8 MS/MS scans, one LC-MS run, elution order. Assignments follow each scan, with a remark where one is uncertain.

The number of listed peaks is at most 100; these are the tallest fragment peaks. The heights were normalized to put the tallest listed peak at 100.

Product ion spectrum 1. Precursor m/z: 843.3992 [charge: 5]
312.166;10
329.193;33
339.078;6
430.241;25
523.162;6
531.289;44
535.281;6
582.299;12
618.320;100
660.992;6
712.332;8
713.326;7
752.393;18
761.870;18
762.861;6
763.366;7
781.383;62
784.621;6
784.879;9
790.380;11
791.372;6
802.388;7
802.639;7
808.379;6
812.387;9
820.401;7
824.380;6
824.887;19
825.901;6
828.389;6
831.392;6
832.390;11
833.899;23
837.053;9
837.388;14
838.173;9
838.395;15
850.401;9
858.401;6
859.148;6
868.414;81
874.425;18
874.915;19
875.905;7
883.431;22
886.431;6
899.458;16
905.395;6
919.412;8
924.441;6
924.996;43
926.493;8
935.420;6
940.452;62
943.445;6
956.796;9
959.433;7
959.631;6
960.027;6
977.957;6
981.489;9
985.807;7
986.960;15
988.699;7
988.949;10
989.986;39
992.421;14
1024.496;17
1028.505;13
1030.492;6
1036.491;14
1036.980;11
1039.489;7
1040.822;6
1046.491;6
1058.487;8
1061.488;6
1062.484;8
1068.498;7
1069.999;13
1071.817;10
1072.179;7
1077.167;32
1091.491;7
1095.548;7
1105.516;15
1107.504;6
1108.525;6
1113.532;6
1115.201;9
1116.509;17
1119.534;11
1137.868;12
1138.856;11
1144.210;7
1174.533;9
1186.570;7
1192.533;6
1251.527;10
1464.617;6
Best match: LLEGEEHRLC(+57.02)EGVGSVNVC(+57.02)VSSSRGGVSC(+57.02)GGLSYSTTPGR at M+3 - 0.99
Modifications: carbamidomethylation on C10, carbamidomethylation on C19 and carbamidomethylation on C29
Marked peaks: 618.32 is y(6), 868.41 is y(8), 940.45 is b(17)^2, 781.38 is y(7), 531.29 is y(5), 989.99 is b(18)^2, 329.19 is y(3), 1077.17 is b(31)^3, 430.24 is y(4), 833.90 is b(15)^2, 883.43 is b(16)^2, 874.92 is b(16)-17^2, 824.89 is b(15)-18^2, 874.43 is b(16)-18^2, 761.87 is b(13)^2, 1116.51 is y(22)^2, 986.96 is y(20)^2, 1036.49 is y(21)^2, 1070.00 is b(19)^2, 790.38 is b(14)^2, 1119.53 is b(20)^2, 312.17 is y(3)-17, 850.40 is y(8)-18, 956.80 is b(27)^3, 712.33 is b(12)^2, 985.81 is b(28)^3, 763.37 is y(7)-18, 1095.55 is y(11), 977.96 is y(20)-18^2, 943.45 is y(19)^2, 808.38 is b(7), 1061.49 is b(19)-17^2, 1107.50 is y(22)-18^2

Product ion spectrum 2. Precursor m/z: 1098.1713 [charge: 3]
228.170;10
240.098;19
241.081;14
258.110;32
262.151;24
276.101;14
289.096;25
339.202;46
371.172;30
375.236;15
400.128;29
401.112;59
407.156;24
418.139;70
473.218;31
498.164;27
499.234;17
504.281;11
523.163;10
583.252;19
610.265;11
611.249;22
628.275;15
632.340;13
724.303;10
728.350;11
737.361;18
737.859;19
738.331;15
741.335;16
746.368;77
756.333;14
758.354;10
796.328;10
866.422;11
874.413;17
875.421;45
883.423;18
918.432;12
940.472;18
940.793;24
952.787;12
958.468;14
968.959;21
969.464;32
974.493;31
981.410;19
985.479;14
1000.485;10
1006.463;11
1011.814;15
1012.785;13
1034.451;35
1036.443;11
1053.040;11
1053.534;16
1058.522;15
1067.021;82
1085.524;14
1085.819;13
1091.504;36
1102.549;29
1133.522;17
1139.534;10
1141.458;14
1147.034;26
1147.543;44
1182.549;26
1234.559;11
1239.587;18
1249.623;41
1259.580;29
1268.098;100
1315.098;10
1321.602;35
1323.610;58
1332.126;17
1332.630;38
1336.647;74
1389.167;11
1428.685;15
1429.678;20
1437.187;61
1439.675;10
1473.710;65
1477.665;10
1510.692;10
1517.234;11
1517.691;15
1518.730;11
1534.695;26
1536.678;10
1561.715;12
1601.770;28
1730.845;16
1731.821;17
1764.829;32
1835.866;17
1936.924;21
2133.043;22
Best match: QEC(+57.02)PLQGNAC(+57.02)PVTAYQHSFQVENQELSR at M+2 - 0.99
Modifications: carbamidomethylation on C3 and carbamidomethylation on C10
Marked peaks: 1268.10 is y(22)^2, 1067.02 is y(18)^2, 746.37 is y(6), 1336.65 is y(11), 418.14 is b(3), 1473.71 is y(12), 1437.19 is y(25)^2, 401.11 is b(3)-17, 1323.61 is y(23)-17^2, 339.20 is internal PLQ, 875.42 is y(7), 1147.54 is y(19)^2 13C, 1249.62 is y(10), 1332.63 is y(23)^2 13C, 1091.50 is precursor-18^3, 258.11 is b(2), 969.46 is y(16)^2 13C, 1764.83 is y(14), 974.49 is y(8), 371.17 is internal C(+57.02)PL, 400.13 is b(3)-18, 1102.55 is y(9), 1259.58 is y(22)-17^2, 1601.77 is y(13), 498.16 is b(4)-17, 1147.03 is y(19)^2, 1182.55 is y(20)^2, 262.15 is y(2), 611.25 is b(5)-17, 2133.04 is y(18), 968.96 is y(16)^2, 1936.92 is y(16), 981.41 is b(9)-17, 737.86 is y(12)^2 13C, 240.10 is b(2)-18, 737.36 is y(12)^2, 1239.59 is y(21)^2, 1835.87 is y(15), 874.41 is y(14)-17^2, 1332.13 is y(23)^2, 499.23 is internal C(+57.02)PLQ, 628.28 is b(5), 375.24 is y(3), 1428.69 is y(25)-17^2, 738.33 is b(6)-18, 1058.52 is y(18)-17^2, 756.33 is b(6), 1085.52 is y(9)-17, 241.08 is b(2)-17, 1141.46 is b(10)-17, 632.34 is y(5), 918.43 is y(15)^2, 610.27 is b(5)-18, 728.35 is y(12)-18^2, 504.28 is y(4), 796.33 is b(7)-17

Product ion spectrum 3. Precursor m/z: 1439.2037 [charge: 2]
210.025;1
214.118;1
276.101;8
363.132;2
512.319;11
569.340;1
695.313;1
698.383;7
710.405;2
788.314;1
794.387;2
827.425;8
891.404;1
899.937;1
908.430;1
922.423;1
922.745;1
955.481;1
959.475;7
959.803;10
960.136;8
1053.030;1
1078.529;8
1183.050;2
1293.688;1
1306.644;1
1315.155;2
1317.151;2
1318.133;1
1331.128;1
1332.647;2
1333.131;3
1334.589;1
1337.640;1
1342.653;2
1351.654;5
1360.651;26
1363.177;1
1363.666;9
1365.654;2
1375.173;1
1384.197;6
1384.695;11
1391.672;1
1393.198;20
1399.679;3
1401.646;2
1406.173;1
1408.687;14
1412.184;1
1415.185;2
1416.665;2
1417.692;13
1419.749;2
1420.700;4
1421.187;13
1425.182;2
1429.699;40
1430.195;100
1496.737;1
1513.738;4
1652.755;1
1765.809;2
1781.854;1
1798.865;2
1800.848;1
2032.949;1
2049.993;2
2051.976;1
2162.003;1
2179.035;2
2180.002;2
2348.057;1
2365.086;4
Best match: RLLEGEEQRLC(+57.02)EGVEAVNVC(+57.02)VSSSR at M+1 - 0.99
Modifications: carbamidomethylation on C11 and carbamidomethylation on C20
Marked peaks: 1430.20 is precursor-17^2, 1429.70 is precursor-18^2, 1360.65 is y(24)^2, 1384.70 is b(11), 512.32 is b(4), 1363.67 is y(13), 1078.53 is y(10), 827.43 is b(7), 698.38 is b(6), 1351.65 is b(24)^2, 1513.74 is b(12), 2365.09 is y(21), 1798.87 is b(15), 2049.99 is y(18), 1765.81 is y(16), 2179.04 is y(19), 794.39 is y(7), 1183.05 is y(21)^2, 1342.65 is b(24)-18^2, 955.48 is b(8), 1496.74 is b(12)-17, 908.43 is y(8), 569.34 is b(5), 1306.64 is y(12), 695.31 is y(6), 2348.06 is y(21)-17, 899.94 is b(15)^2, 1781.85 is b(15)-17, 214.12 is internal VN, 891.40 is y(8)-17, 2032.95 is y(18)-17, 1652.76 is y(15), 2162.00 is y(19)-17

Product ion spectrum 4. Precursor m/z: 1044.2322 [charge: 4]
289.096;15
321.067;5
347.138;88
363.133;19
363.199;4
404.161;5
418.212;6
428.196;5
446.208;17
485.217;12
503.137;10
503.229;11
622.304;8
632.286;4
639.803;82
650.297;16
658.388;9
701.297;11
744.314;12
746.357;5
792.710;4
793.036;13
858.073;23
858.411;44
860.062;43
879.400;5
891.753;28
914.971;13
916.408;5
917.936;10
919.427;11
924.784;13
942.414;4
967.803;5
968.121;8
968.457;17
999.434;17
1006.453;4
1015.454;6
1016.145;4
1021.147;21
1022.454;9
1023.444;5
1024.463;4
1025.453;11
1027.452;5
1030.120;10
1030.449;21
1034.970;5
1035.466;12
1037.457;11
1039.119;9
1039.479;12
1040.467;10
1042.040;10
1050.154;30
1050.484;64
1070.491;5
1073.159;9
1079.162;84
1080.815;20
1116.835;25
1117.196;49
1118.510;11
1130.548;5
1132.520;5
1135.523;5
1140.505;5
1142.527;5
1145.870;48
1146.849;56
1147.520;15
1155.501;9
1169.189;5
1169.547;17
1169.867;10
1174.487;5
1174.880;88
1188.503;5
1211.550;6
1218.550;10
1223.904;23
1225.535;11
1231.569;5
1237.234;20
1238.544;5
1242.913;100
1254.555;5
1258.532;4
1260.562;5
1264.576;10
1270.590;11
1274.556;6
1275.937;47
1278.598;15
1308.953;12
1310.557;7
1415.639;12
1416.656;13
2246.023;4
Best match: SC(+57.02)VVGFSSLSSC(+57.02)EVTPVGSPRPGTSGWDSC(+57.02)RAPGPGFSSR at M+2 - 0.90
Modifications: carbamidomethylation on C2, carbamidomethylation on C12 and carbamidomethylation on C30
Marked peaks: 1242.91 is y(36)^3, 1174.88 is b(34)^3, 347.14 is b(3), 1079.16 is y(31)^3, 639.80 is y(12)^2, 1050.48 is y(30)^3 13C, 1145.87 is y(33)^3, 1275.94 is y(37)^3, 858.41 is y(9)-17, 1050.15 is y(30)^3, 891.75 is y(26)^3, 1116.84 is y(32)^3, 1223.90 is y(35)^3, 858.07 is y(25)^3, 1021.15 is y(29)^3, 446.21 is b(4), 650.30 is b(6), 1278.60 is y(12), 924.78 is y(27)^3, 1039.48 is precursor-17^4, 485.22 is b(5)-18, 1308.95 is y(38)^3, 503.23 is b(5), 919.43 is b(9)-18, 622.30 is a(6), 418.21 is a(4), 967.80 is y(28)^3, 428.20 is b(4)-18, 1024.46 is b(10), 632.29 is b(6)-18, 1006.45 is b(10)-18, 792.71 is y(23)^3

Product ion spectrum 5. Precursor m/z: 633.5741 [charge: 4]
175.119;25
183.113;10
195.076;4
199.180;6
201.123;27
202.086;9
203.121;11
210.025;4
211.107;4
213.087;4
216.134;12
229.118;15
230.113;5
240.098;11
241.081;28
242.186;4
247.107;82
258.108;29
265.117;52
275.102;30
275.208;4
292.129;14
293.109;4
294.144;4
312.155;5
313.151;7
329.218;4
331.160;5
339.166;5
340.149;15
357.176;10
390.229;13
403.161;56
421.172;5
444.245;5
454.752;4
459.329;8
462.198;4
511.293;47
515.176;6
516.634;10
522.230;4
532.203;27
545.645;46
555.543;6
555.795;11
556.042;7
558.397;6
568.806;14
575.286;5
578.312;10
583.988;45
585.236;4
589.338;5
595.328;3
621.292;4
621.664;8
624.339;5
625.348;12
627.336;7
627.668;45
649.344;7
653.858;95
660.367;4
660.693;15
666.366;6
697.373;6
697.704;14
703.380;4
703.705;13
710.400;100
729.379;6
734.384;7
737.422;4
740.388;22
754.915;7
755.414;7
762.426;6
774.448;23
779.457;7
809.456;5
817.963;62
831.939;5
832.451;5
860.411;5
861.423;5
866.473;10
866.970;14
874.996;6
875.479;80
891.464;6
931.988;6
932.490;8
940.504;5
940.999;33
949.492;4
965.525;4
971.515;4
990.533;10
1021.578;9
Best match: EYQEVMN(+0.98)SKLGLDIEIATYRR at M+2 - 0.90
Modifications: deamidation on N7
Marked peaks: 710.40 is y(12)^2, 653.86 is y(11)^2, 875.48 is y(15)^2, 817.96 is y(14)^2, 403.16 is b(3)-18, 265.12 is a(2), 511.29 is y(8)^2, 545.65 is y(14)^3, 627.67 is y(16)^3, 583.99 is y(15)^3, 941.00 is y(16)^2, 275.10 is b(2)-18, 258.11 is internal QE, 201.12 is internal EV-28, 532.20 is b(4)-18, 175.12 is y(1), 774.45 is y(13)^2, 660.69 is y(17)^3, 229.12 is internal EV, 292.13 is internal YQ, 866.97 is y(15)-17^2, 568.81 is y(9)^2, 390.23 is y(6)^2, 703.71 is y(18)^3, 216.13 is internal SK, 625.35 is y(10)^2, 240.10 is internal QE-18, 990.53 is y(17)^2, 516.63 is y(13)^3, 357.18 is internal QEV, 866.47 is y(15)-18^2, 1021.58 is y(8), 932.49 is y(16)-17^2, 313.15 is internal N(+0.98)SK-18, 649.34 is y(5)-17, 779.46 is y(6), 666.37 is y(5), 891.46 is y(7)-17, 931.99 is y(16)-18^2, 762.43 is y(6)-17, 339.17 is internal QEV-18, 421.17 is b(3), 230.11 is internal QE-28, 809.46 is y(14)-17^2, 444.25 is internal N(+0.98)SKL, 331.16 is internal N(+0.98)SK, 211.11 is internal EV-18, 329.22 is internal SKL, 293.11 is b(2), 454.75 is y(7)^2, 462.20 is internal MN(+0.98)SK, 242.19 is internal KL, 595.33 is y(4)

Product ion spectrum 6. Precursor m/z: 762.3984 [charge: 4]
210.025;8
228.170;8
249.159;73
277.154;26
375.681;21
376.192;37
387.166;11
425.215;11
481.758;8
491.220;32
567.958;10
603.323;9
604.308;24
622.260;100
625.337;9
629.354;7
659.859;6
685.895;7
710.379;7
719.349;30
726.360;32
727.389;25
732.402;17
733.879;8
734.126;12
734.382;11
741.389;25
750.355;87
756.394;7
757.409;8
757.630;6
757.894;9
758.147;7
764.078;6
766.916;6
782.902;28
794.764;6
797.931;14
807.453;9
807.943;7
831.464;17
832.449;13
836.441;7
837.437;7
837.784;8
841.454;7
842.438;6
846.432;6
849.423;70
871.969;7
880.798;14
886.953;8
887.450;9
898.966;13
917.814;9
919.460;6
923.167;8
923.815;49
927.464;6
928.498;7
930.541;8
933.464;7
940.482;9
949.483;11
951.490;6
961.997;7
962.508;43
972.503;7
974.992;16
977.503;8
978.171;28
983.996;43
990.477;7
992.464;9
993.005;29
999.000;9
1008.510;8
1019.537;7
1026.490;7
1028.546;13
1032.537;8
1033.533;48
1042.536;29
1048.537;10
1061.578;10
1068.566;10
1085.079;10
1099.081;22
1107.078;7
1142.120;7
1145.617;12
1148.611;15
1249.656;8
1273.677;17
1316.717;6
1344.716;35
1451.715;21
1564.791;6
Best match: LYEEEIRVLQAHISDTSVIVKMDNSR at M+1 - 0.99
Modifications: none
Marked peaks: 622.26 is y(5), 750.36 is y(6), 249.16 is a(2), 849.42 is y(7), 923.82 is y(24)^3, 1033.53 is b(18)-18^2, 984.00 is b(17)-18^2, 962.51 is y(8), 376.19 is y(3), 1344.72 is b(11), 491.22 is y(4), 726.36 is y(13)^2, 993.01 is b(17)^2, 1042.54 is b(18)^2, 978.17 is y(25)^3, 782.90 is y(14)^2, 277.15 is b(2), 741.39 is b(12)^2, 1099.08 is b(19)^2, 375.68 is y(6)^2, 1451.72 is y(13), 1273.68 is b(10), 1148.61 is y(10), 797.93 is b(13)^2, 880.80 is y(23)^3, 832.45 is b(14)-18^2, 898.97 is b(15)^2, 1145.62 is b(9), 734.13 is y(25)^4 13C, 425.22 is y(7)^2, 734.38 is y(25)^4 13C2, 949.48 is b(16)^2, 1048.54 is y(19)-17^2, 567.96 is y(15)^3, 1061.58 is y(9), 940.48 is b(16)-18^2, 625.34 is y(11)^2, 887.45 is y(16)^2 13C, 757.89 is precursor-17^4, 999.00 is y(18)-17^2, 733.88 is y(25)^4, 481.76 is y(8)^2, 1032.54 is b(8), 1249.66 is y(11), 228.17 is internal VK, 837.78 is y(22)^3, 886.95 is y(16)^2, 841.45 is b(14)^2, 933.46 is b(7), 758.15 is precursor-17^4 13C, 794.76 is y(21)^3, 1316.72 is a(11), 1564.79 is y(14)

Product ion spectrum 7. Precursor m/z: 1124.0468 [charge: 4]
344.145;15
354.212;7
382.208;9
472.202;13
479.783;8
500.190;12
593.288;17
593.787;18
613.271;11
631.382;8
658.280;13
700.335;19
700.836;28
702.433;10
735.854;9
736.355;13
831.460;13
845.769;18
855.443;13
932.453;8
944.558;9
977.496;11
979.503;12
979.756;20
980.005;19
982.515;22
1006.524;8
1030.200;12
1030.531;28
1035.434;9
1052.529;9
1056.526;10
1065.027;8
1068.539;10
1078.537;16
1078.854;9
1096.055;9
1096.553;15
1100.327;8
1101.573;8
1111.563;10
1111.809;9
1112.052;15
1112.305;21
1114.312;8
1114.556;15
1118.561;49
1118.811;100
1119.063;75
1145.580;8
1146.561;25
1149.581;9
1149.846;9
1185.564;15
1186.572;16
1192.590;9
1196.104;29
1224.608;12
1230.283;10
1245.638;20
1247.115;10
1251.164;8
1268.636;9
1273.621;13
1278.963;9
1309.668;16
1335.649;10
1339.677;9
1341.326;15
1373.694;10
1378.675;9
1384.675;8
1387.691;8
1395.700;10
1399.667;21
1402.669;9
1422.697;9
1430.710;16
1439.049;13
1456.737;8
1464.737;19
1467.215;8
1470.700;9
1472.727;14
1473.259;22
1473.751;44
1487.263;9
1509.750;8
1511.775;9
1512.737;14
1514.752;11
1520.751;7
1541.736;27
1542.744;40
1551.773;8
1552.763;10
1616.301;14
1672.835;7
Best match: DVEQWFNTQIEELNQQVVTSSQQQQC(+57.02)C(+57.02)QKEIIELRR at M+1 - 0.85
Modifications: carbamidomethylation on C26 and carbamidomethylation on C27
Marked peaks: 1542.74 is y(25)-18^2, 1196.10 is y(19)^2, 1146.56 is y(18)^2, 1245.64 is y(20)^2, 1430.71 is y(23)^2, 1309.67 is y(21)^2, 1096.55 is y(17)^2 13C, 344.15 is b(3), 1616.30 is y(26)^2, 472.20 is b(4), 658.28 is b(5), 1373.69 is y(22)^2, 1278.96 is y(31)^3, 1096.06 is y(17)^2, 1487.26 is y(24)^2, 1052.53 is y(16)^2, 1551.77 is y(25)^2, 1672.84 is y(27)^2

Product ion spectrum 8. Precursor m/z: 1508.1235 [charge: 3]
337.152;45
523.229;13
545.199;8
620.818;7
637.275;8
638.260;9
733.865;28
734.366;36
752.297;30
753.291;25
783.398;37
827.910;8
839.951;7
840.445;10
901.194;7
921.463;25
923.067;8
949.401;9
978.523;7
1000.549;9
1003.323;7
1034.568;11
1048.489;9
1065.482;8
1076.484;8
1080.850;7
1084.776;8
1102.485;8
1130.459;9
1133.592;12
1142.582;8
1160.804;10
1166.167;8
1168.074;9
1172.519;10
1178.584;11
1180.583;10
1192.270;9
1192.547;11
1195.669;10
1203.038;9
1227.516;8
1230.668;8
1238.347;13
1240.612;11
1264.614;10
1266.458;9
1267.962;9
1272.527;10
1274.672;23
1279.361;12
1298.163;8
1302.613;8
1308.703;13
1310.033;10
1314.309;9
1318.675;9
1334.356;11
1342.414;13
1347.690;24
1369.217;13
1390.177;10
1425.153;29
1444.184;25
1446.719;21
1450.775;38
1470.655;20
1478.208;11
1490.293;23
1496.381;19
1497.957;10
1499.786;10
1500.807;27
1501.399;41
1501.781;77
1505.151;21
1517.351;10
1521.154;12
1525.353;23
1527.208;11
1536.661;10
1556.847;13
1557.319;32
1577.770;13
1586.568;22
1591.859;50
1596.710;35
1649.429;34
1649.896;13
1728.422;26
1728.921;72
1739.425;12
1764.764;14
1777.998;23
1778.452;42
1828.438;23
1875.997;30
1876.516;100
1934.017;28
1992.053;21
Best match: QPQWDDPVVC(+57.02)IALVTN(+0.98)AWVFLLLYIVPELC(+57.02)ILYRSC(+57.02)R at M+1 - 0.70 or QPQWDDPVVC(+57.02)IALVTNAWVFLLLYIVPELC(+57.02)ILYRSC(+57.02)R at M+2 - 0.20
Deamidation and a 13C precursor both add about 1 Da.
Marked peaks (best match): 1876.52 is y(31)^2, 1501.78 is precursor-18^3, 1728.92 is y(28)^2, 337.15 is b(3)-17, 1778.45 is y(29)^2, 1450.78 is y(23)^2, 783.40 is y(12)^2, 734.37 is y(11)^2 13C, 752.30 is b(6)-18, 733.87 is y(11)^2, 1934.02 is y(32)^2, 753.29 is b(6)-17, 921.46 is y(14)^2, 1556.85 is y(25)^2, 523.23 is b(4)-17, 1240.61 is y(9), 1034.57 is y(16)^2, 949.40 is b(8)-17, 638.26 is b(5)-17, 1048.49 is b(9)-17, 637.28 is b(5)-18, 545.20 is internal QWDD, 1065.48 is b(9), 620.82 is y(9)^2, 839.95 is y(13)^2

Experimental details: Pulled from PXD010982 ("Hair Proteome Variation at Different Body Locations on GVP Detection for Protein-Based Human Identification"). Material from Homo sapiens was analysed. Single hairs solubilised by ultrasonication in DTT/ammonium bicarbonate/sodium dodecanoate, alkylated, detergent removed by ethyl acetate extraction, spin-filter concentrated, trypsin digested; nano-LC C18 107-min gradient, Q Exactive Plus, positive mode, data-dependent top-10 HCD. The sample: material: hair. Digestion enzyme: trypsin. The spectra were recorded with HCD fragmentation.